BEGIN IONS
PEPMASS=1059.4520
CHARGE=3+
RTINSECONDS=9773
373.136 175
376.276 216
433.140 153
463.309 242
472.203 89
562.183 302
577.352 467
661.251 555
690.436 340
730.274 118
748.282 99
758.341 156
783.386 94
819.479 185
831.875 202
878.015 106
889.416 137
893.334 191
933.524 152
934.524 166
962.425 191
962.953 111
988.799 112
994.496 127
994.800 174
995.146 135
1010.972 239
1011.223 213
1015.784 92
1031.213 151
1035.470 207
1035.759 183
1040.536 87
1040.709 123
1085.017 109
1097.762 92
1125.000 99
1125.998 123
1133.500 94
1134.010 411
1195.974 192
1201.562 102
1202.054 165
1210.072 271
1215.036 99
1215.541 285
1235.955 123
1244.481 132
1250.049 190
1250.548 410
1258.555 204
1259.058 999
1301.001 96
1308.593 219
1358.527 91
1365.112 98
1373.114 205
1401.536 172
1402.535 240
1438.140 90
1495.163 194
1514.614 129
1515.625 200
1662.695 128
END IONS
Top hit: [Acetyl]-M[Oxidation]NEEVSYNDNFIFS[Phospho]NDWNELNSK[TMT6plex] (99%)
Monoisotopic mass: 3175.3321 Da
Explained intensity: 46%
Bonds covered: 14 of 22
From protein: Vacuolar protein sorting-associated protein 9, putative (PF3D7_0815800, Q8IAZ5)
Position in protein: 1-23
Stretches of unproven order: M1-E3, N8-F11, S14-W17
Peak labels: 373.136: internal-NEE; 376.276: y1; 433.140: b3; 463.309: y2; 472.203: internal-NEEV; 562.183: b4; 577.352: y3; 661.251: b5; 690.436: y4; 730.274: b6-H2O; 748.282: b6; 758.341: y10++; 819.479: y5; 831.875: y11++; 893.334: b7-H2O; 933.524: y6; 934.524: y6 isotope; 1125.000: y16-NH3++; 1133.500: y16++; 1215.036: y17++; 1250.049: y18-NH3++; 1250.548: y18-NH3++ isotope; 1258.555: y18++; 1401.536: b11; 1402.535: b11 isotope; 1514.614: b12; 1515.625: b12 isotope

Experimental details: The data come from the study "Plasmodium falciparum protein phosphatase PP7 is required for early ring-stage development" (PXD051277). Species of origin: Plasmodium falciparum 3D7. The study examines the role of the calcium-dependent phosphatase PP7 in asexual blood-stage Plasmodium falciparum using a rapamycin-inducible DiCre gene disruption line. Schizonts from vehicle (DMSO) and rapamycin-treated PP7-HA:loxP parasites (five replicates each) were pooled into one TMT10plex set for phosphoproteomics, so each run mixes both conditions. Recorded for this sample: strain: 3D7 DiCre PP7-HA:loxP; material: schizonts (saponin-lysed parasite pellet); medium: RPMI 1640 with Albumax II in human erythrocytes; extract: SMOAC phosphopeptide enrichment, basic reversed-phase fractionation; tmt channels: vehicle (DMSO) vs rapamycin-induced PP7 disruption, 5 each; fraction: fraction 4. Peptides were generated by digestion with trypsin. Tandem mass spectra were obtained on Orbitrap Eclipse by means of CID fragmentation.